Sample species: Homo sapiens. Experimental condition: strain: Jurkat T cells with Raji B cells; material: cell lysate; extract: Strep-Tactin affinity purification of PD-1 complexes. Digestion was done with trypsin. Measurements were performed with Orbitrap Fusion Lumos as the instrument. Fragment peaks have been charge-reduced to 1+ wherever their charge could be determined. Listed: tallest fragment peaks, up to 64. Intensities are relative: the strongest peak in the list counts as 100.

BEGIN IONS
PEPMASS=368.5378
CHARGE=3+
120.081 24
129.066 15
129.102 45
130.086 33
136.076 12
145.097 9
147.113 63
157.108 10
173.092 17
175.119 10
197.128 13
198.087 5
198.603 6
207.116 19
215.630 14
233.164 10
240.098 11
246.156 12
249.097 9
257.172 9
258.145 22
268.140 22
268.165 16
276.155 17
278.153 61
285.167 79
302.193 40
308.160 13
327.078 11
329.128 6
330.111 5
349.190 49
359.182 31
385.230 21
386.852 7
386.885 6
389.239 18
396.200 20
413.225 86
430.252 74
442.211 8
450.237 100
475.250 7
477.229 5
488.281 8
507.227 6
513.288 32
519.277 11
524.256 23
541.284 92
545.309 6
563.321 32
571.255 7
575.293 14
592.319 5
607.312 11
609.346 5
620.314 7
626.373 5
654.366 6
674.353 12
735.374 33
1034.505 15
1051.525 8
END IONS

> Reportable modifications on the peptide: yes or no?
No.

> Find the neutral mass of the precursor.
Neutral mass: 1102.592 Da; formula: (m/z − 1.00728) × 3.

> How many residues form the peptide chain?
It has 9 residues.

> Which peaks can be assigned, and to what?
- 129.102: y1-H2O
- 130.086: y1-NH3
- 145.097: int. TA-CO
- 147.113: y1
- 173.092: int. TA
- 198.603: b3-NH3 2+
- 207.116: b3 2+
- 257.172: a2
- 268.140: b2-NH3
- 278.153: y2
- 285.167: b2
- 349.190: y3
- 385.230: a3
- 396.200: b3-NH3
- 413.225: b3
- 450.237: y4
- 513.288: a4
- 524.256: b4-NH3
- 541.284: b4
- 545.309: y5-H2O
- 563.321: y5
- 626.373: a5
- 654.366: b5
- 674.353: y6-NH3

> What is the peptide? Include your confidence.
RQQQLTAMK
How sure: secure

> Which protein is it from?
Myosin-11 (MYH11, P35749), residues 809 to 817; the same sequence is also encoded elsewhere (other genes: 1).

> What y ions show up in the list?
y1, y2, y3, y4 and y5.

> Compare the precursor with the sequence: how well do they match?
Using the theoretical m/z of 368.5378, one obtains an error of -0.1 ppm.

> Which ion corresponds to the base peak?
m/z 450.237, ion y4, the last 4 residues (TAMK), charge 1+.